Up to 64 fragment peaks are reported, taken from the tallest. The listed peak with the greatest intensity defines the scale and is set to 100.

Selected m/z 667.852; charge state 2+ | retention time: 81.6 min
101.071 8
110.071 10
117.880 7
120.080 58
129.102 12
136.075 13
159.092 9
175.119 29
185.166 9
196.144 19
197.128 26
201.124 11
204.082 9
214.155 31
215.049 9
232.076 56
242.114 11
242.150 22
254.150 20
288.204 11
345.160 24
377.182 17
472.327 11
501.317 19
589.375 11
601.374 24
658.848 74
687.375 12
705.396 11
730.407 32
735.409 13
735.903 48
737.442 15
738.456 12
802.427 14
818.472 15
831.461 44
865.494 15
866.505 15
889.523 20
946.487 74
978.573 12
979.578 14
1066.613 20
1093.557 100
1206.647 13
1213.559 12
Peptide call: QLFDTEEALLR (confidence 99%)
Modified residues: none | Molecular formula: C59H95N15O20 | Calculated monoisotopic mass: 1333.6878 Da | Bond coverage: 9 of 10 | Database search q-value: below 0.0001 | Protein: Chaperone clpB protein, putative (TGME49_268650, S8F0V8) | Taxon: Toxoplasma gondii | Measured neutral mass: 1333.689 Da
Peak identities:
a1	101.071
immonium F	120.080
y1	175.119
a2	214.155
b2	242.150
y2	288.204
y4	472.327
y5	601.374
p-H2O^2	658.848
y6	730.407
y7	831.461
y8	946.487
y9	1093.557
y10	1206.647

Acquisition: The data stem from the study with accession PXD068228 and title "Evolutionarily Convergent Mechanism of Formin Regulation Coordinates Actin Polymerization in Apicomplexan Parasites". Species: Toxoplasma gondii ME49. Sample conditions: strain: ME49; extract: in-gel tryptic digest. For digestion, trypsin was used. Run on Orbitrap Eclipse.